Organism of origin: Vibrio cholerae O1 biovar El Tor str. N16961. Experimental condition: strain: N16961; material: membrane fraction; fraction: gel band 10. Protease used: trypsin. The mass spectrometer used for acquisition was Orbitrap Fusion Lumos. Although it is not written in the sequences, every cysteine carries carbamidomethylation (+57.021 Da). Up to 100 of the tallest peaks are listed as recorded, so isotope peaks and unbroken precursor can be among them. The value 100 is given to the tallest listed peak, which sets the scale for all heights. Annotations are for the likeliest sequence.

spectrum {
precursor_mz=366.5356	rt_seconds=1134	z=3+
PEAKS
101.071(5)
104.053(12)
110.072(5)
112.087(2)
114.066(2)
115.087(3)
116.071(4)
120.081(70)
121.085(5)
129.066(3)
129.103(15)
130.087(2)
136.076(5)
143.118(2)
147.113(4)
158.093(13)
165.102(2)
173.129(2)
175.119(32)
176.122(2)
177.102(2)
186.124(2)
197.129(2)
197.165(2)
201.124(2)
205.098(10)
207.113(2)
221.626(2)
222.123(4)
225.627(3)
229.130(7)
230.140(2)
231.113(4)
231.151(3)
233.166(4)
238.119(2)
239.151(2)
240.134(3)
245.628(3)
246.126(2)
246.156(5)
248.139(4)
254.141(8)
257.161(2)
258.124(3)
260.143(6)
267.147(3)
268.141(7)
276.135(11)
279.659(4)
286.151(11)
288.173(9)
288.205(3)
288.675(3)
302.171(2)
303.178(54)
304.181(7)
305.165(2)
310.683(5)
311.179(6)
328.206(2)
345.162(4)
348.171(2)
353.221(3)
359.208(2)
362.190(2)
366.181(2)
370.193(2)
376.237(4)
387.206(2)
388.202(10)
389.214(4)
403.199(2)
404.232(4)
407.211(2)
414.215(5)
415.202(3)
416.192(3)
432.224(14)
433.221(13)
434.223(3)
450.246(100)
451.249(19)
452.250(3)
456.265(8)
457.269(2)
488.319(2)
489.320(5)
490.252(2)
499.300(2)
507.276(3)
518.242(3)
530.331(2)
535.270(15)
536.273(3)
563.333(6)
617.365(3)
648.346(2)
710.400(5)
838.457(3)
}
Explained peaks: 101.071 immonium Q, 104.053 immonium M, 112.087 immonium R-NH3, 120.081 immonium F, 121.085 immonium F+i, 129.066 internal GA, 158.093 y1-NH3, 175.119 y1, 176.122 y1+i, 177.102 internal FG-CO, 205.098 internal FG, 225.627 y4²⁺, 229.130 y2-NH3, 246.156 y2, 248.139 internal QF-CO, 257.161 internal KQ, 260.143 b2, 268.141 b4²⁺, 276.135 internal QF, 286.151 y3-NH3, 303.178 y3, 304.181 y3+i, 370.193 b3-H2O, 388.202 b3, 389.214 b6-H2O²⁺, 404.232 internal KQF, 433.221 y4-NH3, 434.223 y4-NH3+i, 450.246 y4, 451.249 y4+i, 452.250 y4+2i, 507.276 a4, 518.242 b4-NH3, 535.270 b4, 536.273 b4+i, 563.333 y5, 710.400 y6, 838.457 y7
Sequence: MKQFIFGAR
Certainty: 99%
Modifications: none | Chemical formula: C51H80N14O11S | Precursor mass error: -0.2 ppm | Share of listed intensity explained: 69% | Measured neutral mass: 1096.585 Da